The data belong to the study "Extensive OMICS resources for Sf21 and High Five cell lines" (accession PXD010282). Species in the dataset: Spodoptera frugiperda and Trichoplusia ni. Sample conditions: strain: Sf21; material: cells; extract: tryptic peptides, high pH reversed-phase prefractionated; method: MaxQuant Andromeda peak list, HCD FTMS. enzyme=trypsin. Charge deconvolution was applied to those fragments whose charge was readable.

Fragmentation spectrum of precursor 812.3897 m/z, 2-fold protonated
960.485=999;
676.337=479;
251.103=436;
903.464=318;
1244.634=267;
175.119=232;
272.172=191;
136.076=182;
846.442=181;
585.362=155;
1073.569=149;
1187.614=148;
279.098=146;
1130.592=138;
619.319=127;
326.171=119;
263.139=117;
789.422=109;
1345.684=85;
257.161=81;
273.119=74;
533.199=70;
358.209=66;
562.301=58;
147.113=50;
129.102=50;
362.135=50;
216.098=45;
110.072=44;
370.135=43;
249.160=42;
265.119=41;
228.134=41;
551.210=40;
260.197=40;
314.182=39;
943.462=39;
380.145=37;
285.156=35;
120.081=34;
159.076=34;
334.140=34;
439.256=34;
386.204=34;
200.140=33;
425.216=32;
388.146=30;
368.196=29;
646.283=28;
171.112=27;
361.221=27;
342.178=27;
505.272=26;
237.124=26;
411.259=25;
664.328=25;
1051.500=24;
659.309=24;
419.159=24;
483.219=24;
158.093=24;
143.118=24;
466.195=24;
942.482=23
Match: DYTGGGLGGGLGGGGSSVR (confidence 0.99)
Modified residues: none
Formula: C66H106N22O26
Source protein: NKAP family protein CG6066 (LOC126912744, A0A2H1WEB3)
Protein positions: 103-121
Precursor neutral mass: 1622.765 Da
Explained peaks:
| m/z | ion |
|---|---|
| 175.12 | y1 |
| 361.22 | y3 |
| 505.27 | y5 |
| 619.32 | y7 |
| 676.34 | y8 |
| 789.42 | y9 |
| 846.44 | y10 |
| 903.46 | y11 |
| 960.49 | y12 |
| 1073.57 | y13 |
| 1130.59 | y14 |
| 1187.61 | y15 |
| 1244.63 | y16 |
| 1345.68 | y17 |
| 279.10 | b2 |
| 380.15 | b3 |
| 551.21 | b6 |
| 158.09 | y1-NH3 |
| 257.16 | y2-NH3 |
| 659.31 | y8-NH3 |
| 942.48 | y12-H2O |
| 943.46 | y12-NH3 |
| 362.14 | b3-H2O |
| 419.16 | b4-H2O |
| 533.20 | b6-H2O |
| 646.28 | b7-H2O |
| 251.10 | a2 |
| 143.12 | GL-CO internal |
| 159.08 | TG internal |
| 171.11 | GL internal |
| 216.10 | TGG internal |
| 228.13 | GGL internal |
| 237.12 | YT-CO internal |
| 265.12 | YT internal |
| 273.12 | TGGG internal |
| 285.16 | GGGL internal |
| 136.08 | Imm-Y |